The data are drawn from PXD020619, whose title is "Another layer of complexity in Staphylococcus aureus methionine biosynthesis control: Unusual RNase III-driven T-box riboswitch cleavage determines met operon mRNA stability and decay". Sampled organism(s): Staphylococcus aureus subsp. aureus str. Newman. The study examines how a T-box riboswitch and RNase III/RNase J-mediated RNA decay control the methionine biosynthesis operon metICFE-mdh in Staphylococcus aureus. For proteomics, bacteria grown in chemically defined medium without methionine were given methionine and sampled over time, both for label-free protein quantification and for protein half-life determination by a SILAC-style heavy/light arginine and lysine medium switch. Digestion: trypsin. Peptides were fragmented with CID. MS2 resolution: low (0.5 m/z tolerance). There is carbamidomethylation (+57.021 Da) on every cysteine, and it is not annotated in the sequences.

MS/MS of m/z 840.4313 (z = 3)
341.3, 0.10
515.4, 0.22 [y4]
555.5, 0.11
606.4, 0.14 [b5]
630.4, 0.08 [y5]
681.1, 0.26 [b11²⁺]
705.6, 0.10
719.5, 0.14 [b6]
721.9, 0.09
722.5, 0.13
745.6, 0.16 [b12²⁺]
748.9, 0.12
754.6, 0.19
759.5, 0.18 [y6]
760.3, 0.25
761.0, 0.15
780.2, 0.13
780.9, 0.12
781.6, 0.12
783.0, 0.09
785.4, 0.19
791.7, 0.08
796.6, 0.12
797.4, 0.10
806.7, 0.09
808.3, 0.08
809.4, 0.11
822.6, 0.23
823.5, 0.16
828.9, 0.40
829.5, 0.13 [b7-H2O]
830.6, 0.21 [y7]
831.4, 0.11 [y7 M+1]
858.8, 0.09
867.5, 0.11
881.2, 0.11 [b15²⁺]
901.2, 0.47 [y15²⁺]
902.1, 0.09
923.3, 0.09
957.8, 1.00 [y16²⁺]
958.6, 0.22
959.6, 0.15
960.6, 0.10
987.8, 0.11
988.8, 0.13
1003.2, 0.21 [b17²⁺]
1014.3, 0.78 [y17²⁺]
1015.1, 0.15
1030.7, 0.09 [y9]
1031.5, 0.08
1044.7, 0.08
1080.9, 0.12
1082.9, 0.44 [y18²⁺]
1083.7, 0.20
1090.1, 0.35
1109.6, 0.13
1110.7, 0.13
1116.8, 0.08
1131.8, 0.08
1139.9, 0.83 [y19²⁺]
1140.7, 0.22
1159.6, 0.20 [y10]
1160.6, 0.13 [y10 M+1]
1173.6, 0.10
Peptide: LQNHLIQLREDEAEAEDNLLR
How sure: confident, 99%
Precursor error: -2.2 ppm
Explained intensity: 49%
Backbone bonds with an ion: 11 of 20
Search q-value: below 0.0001
Source protein: Septation ring formation regulator EzrA (ezrA, A6QHQ1)
Order not fixed by the main ion series: L1-Q2, Q7-D11, A13-E14, N18-R21